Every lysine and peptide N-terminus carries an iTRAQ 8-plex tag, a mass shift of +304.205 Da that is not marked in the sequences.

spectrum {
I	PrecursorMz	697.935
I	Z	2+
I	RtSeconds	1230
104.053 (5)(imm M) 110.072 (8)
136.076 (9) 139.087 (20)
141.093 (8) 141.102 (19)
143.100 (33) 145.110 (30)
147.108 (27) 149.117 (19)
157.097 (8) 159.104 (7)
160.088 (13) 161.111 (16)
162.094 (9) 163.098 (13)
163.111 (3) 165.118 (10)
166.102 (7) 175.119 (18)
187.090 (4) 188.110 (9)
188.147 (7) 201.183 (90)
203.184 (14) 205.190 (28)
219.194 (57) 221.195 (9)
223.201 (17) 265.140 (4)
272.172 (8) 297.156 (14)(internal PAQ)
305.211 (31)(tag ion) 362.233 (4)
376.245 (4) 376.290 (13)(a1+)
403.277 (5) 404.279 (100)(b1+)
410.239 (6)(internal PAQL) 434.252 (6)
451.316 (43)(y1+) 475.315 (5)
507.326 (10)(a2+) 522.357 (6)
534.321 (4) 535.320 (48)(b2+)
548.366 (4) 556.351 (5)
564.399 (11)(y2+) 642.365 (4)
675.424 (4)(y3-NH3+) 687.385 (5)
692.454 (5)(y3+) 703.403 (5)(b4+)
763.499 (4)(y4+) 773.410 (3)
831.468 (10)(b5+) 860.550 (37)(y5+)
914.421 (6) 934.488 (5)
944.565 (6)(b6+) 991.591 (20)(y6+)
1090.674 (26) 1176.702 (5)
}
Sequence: VMPAQLK - 99%
PTMs: only the fixed ones
Elemental formula: C49[13C]14H111N15[15N]2O15S
Explained intensity: 37%
Backbone bonds with an ion: 6 of 6
Protein match: 26S proteasome non-ATPase regulatory subunit 1 (A0A3Q1EYW1)
Residues: 892-898
Protein's organism: Acanthochromis polyacanthus
Measured neutral mass: 1393.855 Da
Order taken from the database: none

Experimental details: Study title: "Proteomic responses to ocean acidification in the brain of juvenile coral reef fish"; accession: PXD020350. Species sampled: Acanthochromis polyacanthus. Experimental condition: material: whole brain; time: juvenile, 5 weeks old; extract: protein, tryptic peptides, SCX fractionated; mixed channels: control and elevated CO2 (short-term, long-term, inter-generational) for sensitive and tolerant parental phenotypes. Digested with trypsin. Spectra from Q Exactive HF.